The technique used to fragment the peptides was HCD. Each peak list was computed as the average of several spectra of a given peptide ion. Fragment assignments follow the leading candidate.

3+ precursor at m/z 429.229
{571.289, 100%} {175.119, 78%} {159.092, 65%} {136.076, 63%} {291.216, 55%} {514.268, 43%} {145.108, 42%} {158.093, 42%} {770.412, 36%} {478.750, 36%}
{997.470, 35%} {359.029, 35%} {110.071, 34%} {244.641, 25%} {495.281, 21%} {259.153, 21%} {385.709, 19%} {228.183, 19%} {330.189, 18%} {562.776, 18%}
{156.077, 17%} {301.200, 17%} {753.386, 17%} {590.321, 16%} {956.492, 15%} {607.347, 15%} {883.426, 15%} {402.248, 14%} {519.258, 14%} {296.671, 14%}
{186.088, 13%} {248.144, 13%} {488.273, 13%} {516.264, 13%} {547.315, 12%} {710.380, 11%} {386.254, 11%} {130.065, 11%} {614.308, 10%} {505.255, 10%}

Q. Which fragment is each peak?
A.
175.12 y1
607.35 y3
770.41 y4
385.71 y4²⁺
956.49 y5
478.75 y5²⁺
514.27 y6²⁺
259.15 b1
330.19 b2
516.26 b3
158.09 y1-NH3
590.32 y3-NH3
753.39 y4-NH3
488.27 a3
136.08 imm Y
159.09 imm W
145.11 intact tag

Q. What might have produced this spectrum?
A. [iTRAQ4plex]-NAWYC[Carbamidomethyl]K[iTRAQ4plex]R (confident)

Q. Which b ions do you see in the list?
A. b1, b2 and b3.

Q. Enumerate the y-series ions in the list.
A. y1, y3, y4, y5 and y6.

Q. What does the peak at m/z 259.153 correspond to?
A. The identity of the m/z 259.153 peak is b1: the first residue (N), charge 1+.